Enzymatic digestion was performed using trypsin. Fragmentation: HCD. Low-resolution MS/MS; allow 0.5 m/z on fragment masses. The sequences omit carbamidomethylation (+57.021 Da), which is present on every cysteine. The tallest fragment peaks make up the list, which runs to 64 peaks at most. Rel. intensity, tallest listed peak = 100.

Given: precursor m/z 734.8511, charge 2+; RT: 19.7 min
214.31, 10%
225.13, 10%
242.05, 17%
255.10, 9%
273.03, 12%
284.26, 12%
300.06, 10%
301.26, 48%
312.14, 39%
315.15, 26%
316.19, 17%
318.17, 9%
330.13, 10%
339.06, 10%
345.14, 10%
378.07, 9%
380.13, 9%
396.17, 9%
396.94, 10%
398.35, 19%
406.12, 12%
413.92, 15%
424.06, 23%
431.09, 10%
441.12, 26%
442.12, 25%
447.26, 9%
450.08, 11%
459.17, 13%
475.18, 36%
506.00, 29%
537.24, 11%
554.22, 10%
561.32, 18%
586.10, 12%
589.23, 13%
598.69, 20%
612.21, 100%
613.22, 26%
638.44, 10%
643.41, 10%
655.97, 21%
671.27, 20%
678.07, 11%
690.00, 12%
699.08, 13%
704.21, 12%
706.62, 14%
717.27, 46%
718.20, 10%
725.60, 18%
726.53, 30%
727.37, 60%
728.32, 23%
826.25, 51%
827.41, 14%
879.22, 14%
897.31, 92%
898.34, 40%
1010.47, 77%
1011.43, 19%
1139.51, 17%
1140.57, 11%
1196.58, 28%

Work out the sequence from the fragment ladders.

Charge 2+ and m/z 734.8511 put the neutral mass of the precursor at 1467.688 Da.

y series, read from the C-terminus, starting from water plus a proton (19.018):
y2 312.14: +293.12 = a gap (could be H + R, in either order)
y3 475.18: +163.04 = Y
y4 612.21: +137.03 = H
y5 727.37: +115.16 = D
y6 826.25: +98.88 = V
y7 897.31: +71.06 = A
y8 1010.47: +113.16 = L/I
y(n) 1196.58: +186.11 = a gap (could be W, or A + D, or E + G, or S + V, in either order)
How far from the last y ion to MH+? 272.11 = an unresolved gap

b ladder (N-terminus first), start = proton (1.007):
b(n) 273.03: +272.02 = an unresolved gap
b(n) 330.13: +57.10 = G
b(n) 459.17: +129.04 = E

Sequence with mass gaps: [272.02]GELAVDHY[293.12]. L is written for L/I.

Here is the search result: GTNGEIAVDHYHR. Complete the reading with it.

272.02 = GTN (calculated 272.112)
293.12 = HR (calculated 293.160)
Calculated mass 1467.685 Da; observed 1467.688 Da.

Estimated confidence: 0.99
Interpreted peaks:
312.14 → y2+
475.18 → y3+
612.21 → y4+
727.37 → y5+
826.25 → y6+
897.31 → y7+
1010.47 → y8+
1196.58 → y10+
655.97 → y11++
273.03 → b3+
330.13 → b4+
459.17 → b5+
255.10 → b3-H2O+
441.12 → b5-H2O+
554.22 → b6-H2O+
431.09 → a5+
1139.51 → y9+ or b11-H2O+
613.22 → y4+ 13C
728.32 → y5+ 13C
827.41 → y6+ 13C
898.34 → y7+ 13C
1011.43 → y8+ 13C